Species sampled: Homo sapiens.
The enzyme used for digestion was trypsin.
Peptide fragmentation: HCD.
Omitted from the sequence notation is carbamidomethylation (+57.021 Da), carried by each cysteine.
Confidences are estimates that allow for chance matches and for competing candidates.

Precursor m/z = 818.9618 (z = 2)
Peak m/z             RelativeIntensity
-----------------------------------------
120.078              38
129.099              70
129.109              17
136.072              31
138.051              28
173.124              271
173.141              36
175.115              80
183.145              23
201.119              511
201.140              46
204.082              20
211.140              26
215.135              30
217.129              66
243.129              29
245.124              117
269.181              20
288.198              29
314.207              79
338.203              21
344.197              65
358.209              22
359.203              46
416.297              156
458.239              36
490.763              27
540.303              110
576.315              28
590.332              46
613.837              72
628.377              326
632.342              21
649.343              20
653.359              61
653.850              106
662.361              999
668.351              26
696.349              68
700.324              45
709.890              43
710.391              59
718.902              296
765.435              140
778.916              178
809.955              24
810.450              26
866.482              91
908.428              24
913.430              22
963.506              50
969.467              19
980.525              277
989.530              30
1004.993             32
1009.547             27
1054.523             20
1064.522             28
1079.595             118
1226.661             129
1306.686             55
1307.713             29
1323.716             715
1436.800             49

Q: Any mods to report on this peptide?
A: No, none.

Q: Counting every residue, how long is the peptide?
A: Length: 14 residues.

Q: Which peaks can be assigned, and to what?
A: 314.207 is b3, 344.197 is int PFV, 358.209 is int LPF, 416.297 is y3, 458.239 is int PFVN, 490.763 is y8²⁺, 540.303 is y9²⁺, 613.837 is y10²⁺, 628.377 is y5, 653.359 is y11-H2O²⁺, 653.850 is y11-NH3²⁺, 662.361 is y11²⁺, 696.349 is int PFVNTH, 710.391 is y12-NH3²⁺, 718.902 is y12²⁺, 765.435 is y6, 809.955 is precursor-H2O²⁺, 810.450 is precursor-NH3²⁺, 866.482 is y7, 963.506 is y8-NH3, 980.525 is y8, 1009.547 is b9, 1079.595 is y9, 1226.661 is y10, 1306.686 is y11-NH3, 1323.716 is y11, 1436.800 is y12

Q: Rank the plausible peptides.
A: TVLPFVNTHPDKLR (very high)